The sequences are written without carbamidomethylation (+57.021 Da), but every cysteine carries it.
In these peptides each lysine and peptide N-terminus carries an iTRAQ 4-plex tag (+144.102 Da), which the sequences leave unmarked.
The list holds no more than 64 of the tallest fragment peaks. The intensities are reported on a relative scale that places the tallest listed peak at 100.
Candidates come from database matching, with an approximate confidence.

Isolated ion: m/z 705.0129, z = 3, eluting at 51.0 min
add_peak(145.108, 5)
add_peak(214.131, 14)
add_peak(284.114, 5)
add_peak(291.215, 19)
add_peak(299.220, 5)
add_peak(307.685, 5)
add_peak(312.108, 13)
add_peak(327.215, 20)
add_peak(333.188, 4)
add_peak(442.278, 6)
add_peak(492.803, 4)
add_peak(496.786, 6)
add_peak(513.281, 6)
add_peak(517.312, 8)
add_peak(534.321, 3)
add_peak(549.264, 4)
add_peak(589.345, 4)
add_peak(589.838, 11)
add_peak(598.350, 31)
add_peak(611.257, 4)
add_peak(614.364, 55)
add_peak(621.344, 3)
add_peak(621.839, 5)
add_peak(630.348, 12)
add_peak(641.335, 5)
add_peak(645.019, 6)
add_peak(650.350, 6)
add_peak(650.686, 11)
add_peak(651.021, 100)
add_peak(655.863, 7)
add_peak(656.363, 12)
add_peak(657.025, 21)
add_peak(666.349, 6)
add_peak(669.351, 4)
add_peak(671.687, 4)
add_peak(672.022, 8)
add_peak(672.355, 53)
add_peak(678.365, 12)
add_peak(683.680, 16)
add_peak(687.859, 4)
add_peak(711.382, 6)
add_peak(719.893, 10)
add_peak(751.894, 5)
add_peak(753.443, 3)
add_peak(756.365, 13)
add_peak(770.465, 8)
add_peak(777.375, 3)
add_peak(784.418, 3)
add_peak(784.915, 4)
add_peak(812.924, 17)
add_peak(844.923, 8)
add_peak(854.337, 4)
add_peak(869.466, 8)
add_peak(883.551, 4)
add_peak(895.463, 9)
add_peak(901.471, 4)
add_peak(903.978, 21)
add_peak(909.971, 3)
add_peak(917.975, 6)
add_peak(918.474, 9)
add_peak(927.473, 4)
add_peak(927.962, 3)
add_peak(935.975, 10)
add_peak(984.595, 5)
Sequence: S[Phospho]LGEQDQM[Oxidation]TLRPPEK - 99%
Modified residues: phosphorylation on S1 and oxidation on M8 | Chemical formula: C80[13C]6H146N23[15N]2O32PS | Calculated mass: 2112.0166 Da | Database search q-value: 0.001 | Protein match: Nestin (NES, P48681) | Organism: Homo sapiens
Matched peaks:
145.108: intact tag
284.114: a1
291.215: y1
307.685: y4++
312.108: b1
327.215: b2-H3PO4
442.278: y6++
492.803: y7++
513.281: b4-H3PO4
517.312: y3
598.350: y9-CH4SO++
611.257: b4
614.364: y4
621.344: y9-H2O++
621.839: y9-NH3++
630.348: y9++
641.335: b5-H3PO4
655.863: y10-CH4SO++
672.355: p-H3PO4+++
683.680: p-CH4SO+++
687.859: y10++
719.893: y11-CH4SO++
751.894: y11++
753.443: y5-NH3
756.365: b6-H3PO4
770.465: y5
812.924: y13-CH4SO++
844.923: y13++
854.337: b6
869.466: y14-CH4SO++
883.551: y6
901.471: y14++
984.595: y7

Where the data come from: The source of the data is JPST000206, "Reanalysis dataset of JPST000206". Sample from Homo sapiens. Quantitative phosphoproteomics comparing a metastatic clone of the colorectal cancer cell line HCT116 with its non-metastatic parent clone. Conditions of this sample: strain: HCT116; material: cells; extract: IMAC phosphopeptide enrichment; itraq mix: metastatic clone (116, 117) and non-metastatic parent clone (114, 115). The sample was digested using trypsin. Acquisition instrument: LTQ Orbitrap Velos.